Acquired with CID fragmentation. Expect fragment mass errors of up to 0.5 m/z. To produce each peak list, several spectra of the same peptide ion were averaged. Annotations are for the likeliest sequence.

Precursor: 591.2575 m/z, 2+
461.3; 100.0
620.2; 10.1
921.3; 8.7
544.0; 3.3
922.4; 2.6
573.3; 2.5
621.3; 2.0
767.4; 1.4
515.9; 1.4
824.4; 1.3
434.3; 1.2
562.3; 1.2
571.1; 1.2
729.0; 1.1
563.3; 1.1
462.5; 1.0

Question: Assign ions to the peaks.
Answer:
434.3: y3
620.2: y5
921.3: y8
461.3: y8^2
562.3: b5
621.3: y5 iso1
922.4: y8 iso1

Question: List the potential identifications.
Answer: EMPGFGEQMR
Certainty: very strong

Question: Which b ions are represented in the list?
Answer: b5.

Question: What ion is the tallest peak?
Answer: The ion y8^2 accounts for m/z 461.3: the last 8 residues (PGFGEQMR), charge 2+.

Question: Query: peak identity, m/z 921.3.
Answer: m/z 921.3 is y8: the last 8 residues (PGFGEQMR), charge 1+.

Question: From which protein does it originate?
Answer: Molybdopterin adenylyltransferase (mog, P0AF03), residues 95 to 104.